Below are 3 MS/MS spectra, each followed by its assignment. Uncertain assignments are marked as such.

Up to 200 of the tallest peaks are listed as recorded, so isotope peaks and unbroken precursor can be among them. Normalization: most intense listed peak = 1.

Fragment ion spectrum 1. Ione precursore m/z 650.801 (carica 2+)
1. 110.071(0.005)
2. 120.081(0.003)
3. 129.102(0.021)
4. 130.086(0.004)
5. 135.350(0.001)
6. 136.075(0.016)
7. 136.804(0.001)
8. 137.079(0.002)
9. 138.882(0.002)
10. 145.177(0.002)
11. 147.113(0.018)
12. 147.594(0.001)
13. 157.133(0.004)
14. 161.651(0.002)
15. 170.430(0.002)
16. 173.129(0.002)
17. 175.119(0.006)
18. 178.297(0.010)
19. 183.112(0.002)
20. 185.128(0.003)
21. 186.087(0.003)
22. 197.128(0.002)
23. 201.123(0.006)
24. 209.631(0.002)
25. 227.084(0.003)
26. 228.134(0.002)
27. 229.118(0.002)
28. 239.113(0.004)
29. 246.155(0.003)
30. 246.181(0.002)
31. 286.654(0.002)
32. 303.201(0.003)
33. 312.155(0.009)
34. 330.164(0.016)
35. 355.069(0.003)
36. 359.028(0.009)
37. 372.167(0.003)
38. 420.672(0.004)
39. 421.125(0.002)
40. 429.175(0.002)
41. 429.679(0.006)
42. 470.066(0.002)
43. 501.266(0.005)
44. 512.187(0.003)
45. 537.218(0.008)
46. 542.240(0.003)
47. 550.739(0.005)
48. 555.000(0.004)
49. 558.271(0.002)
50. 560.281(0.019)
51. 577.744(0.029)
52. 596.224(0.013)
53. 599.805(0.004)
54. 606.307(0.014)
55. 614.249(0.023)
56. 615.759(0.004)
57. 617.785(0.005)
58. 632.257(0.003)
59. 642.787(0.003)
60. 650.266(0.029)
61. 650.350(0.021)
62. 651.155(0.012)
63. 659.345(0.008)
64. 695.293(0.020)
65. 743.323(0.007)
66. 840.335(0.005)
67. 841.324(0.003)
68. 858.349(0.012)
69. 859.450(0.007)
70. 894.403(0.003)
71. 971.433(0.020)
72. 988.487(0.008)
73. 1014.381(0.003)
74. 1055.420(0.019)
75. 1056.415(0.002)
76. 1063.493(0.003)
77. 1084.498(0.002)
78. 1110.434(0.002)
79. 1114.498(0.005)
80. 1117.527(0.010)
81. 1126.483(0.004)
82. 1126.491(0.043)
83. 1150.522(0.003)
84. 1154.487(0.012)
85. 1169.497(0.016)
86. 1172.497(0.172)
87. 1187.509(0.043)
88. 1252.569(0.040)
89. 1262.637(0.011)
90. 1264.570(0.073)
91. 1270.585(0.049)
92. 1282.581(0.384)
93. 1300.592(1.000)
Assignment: LSEIDVSSEGVK and a calcium ion in place of two protons (+37.947 Da), position not fixed by the fragments, 40%; else none of these, 60%
Neutral mass: 1299.587 Da
Ions assigned:
- y1, 147.113
- y2, 246.181
- y3, 303.201
- y6, 606.307
- y8, 858.349
- y8++, 429.679
- y9, 971.433
- y10++, 550.739
- y11, 1187.509
- b2, 201.123
- b3, 330.164
- b5, 596.224
- b6, 695.293
- b10, 1055.420
- b11, 1154.487
- y1-H2O, 129.102
- y1-NH3, 130.086
- y5-H2O, 501.266
- y8-H2O, 840.335
- y8-NH3, 841.324
- y8-H2O++, 420.672
- y11-H2O, 1169.497
- b2-H2O, 183.112
- b3-H2O, 312.155
- a2, 173.129
- a11, 1126.491
- p, 1300.592
- b10 M+1, 1056.415

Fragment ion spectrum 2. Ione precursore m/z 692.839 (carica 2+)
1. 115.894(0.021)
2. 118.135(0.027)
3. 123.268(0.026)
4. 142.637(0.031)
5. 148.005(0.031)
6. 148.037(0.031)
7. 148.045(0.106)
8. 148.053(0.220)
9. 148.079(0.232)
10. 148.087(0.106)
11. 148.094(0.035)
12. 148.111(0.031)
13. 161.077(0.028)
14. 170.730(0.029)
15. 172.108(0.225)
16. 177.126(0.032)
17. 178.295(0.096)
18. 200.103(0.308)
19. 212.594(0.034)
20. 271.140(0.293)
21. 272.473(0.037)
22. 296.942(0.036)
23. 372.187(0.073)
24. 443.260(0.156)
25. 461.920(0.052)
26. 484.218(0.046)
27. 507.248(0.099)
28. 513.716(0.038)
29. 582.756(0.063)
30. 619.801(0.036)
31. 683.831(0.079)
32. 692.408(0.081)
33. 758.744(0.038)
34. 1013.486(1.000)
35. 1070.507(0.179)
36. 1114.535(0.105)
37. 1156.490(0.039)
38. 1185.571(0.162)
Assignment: [Carbamidomethyl]-AAATPESQEPQAK, 35%; else none of these, 65%
Neutral mass: 1383.663 Da
Ions assigned:
- y4, 443.260
- y9, 1013.486
- y9++, 507.248
- y10, 1114.535
- y11, 1185.571
- b2, 200.103
- b3, 271.140
- b4, 372.187
- y12-H2O++, 619.801
- a2, 172.108
- p-H2O++, 683.831

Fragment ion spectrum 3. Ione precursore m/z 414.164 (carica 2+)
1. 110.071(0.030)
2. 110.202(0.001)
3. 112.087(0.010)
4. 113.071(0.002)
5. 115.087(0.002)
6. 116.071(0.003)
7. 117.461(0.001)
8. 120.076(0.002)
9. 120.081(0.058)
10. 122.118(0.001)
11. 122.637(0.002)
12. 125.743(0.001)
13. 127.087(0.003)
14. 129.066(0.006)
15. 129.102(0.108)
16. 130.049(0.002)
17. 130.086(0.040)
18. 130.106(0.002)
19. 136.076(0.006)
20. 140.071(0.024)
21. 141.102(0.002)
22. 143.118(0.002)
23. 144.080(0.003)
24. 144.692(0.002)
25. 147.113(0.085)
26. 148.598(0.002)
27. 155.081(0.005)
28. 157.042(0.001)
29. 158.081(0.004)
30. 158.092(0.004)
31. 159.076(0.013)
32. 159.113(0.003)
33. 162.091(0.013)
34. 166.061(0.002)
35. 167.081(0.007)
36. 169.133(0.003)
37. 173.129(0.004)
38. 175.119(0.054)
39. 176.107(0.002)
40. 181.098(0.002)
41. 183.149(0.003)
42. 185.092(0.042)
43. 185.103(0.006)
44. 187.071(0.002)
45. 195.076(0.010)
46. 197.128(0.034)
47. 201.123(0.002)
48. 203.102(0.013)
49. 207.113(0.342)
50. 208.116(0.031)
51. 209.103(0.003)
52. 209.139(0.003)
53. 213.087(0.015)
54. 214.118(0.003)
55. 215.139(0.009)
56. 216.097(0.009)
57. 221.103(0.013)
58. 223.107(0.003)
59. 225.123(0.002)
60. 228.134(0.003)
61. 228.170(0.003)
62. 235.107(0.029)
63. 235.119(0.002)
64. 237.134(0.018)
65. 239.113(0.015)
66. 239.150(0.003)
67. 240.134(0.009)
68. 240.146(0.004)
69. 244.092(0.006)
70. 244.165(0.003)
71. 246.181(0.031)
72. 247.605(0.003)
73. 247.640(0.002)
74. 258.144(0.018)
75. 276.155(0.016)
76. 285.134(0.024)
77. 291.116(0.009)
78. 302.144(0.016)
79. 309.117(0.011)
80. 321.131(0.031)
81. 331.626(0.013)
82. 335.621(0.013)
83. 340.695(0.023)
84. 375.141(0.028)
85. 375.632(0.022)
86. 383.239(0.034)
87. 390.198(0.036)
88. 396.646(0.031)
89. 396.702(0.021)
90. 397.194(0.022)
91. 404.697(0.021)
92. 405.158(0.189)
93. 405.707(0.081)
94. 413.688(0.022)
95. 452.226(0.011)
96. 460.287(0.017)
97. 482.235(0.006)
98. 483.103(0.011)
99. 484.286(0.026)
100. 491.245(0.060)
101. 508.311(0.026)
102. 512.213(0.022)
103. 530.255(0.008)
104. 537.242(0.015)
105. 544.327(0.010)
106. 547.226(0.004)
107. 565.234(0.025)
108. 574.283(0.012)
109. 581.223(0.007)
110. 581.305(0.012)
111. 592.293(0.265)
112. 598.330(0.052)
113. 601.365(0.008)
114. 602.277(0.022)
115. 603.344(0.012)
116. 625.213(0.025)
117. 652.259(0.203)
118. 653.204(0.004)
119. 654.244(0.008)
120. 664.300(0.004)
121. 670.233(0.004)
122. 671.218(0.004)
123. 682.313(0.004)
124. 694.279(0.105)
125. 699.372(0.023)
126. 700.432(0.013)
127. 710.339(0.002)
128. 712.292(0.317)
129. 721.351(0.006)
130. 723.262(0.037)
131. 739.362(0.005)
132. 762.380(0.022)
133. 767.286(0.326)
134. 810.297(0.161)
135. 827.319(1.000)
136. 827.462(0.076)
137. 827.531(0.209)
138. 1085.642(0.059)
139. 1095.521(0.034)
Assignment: DAEEAVR plus a calcium ion in place of two protons (+37.947 Da), site not determined, 75%; else none of these, 25%
Neutral mass: 826.313 Da
Ions assigned:
- y1, 175.119
- y4, 512.213
- y5++, 321.131
- y6, 712.292
- b2, 187.071
- b4, 483.103
- b6, 653.204
- y1-NH3, 158.092
- y4-H2O++, 247.605
- y6-H2O, 694.279
- a2, 159.076
- a6, 625.213
- p-H2O++, 405.158
- p, 827.319
- immonium R-NH3, 112.087

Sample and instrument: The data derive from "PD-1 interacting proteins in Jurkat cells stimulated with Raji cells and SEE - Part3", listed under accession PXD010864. Sample origin: Homo sapiens. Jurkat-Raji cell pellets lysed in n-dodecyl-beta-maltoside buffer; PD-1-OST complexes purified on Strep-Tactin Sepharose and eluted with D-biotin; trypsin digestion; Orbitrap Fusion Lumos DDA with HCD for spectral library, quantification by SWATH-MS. Digestion of the proteins employed trypsin. Acquisition was done on Orbitrap Fusion Lumos. Processing: isotope clusters collapsed and converted to charge 1; other peaks left as measured.